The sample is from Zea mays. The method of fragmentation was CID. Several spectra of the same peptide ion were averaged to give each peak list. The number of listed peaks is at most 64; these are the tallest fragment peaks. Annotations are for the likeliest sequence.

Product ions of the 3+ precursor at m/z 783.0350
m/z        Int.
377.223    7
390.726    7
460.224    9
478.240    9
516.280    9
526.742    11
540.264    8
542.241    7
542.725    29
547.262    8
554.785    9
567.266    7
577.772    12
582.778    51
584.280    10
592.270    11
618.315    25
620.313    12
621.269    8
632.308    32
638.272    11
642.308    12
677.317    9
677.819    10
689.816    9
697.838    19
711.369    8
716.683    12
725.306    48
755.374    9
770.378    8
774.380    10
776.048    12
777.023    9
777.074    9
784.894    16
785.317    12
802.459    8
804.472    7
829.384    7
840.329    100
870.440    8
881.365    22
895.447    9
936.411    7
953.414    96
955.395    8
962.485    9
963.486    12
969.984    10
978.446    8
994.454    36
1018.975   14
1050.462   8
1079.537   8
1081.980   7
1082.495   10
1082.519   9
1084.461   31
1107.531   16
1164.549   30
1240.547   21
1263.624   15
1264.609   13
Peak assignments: 478.240 (y4), 638.272 (y5 +C[Carbamidomethyl]), 725.306 (y6 +S), 840.329 (y7 +D), 953.414 (y8 +L), 1084.461 (y9 +M), 542.725 (y9^2+), 592.270 (y10^2+ +V), 1240.547 (y11 +G), 677.317 (y12^2+ +L), 1081.980 (y20^2+), 881.365 (b9), 994.454 (b10 +L), 1107.531 (b11 +L), 1164.549 (b12 +G), 582.778 (b12^2+), 1263.624 (b13 +V), 632.308 (b13^2+), 697.838 (b14^2+ +M), 1050.462 (b20^2+), 1079.537 (a11), 777.023 (parent-H2O^3+), 677.819 (y12^2+ iso1), 1082.495 (y20^2+ iso1), 1264.609 (b13 iso1)
Peptide call: LASGEHGNDLLGVMLDSC[Carbamidomethyl]TETK (99%)
Mods: carbamidomethylation on C18 | Molecular formula: C96H159N27O37S2 | Bond coverage: 12 of 21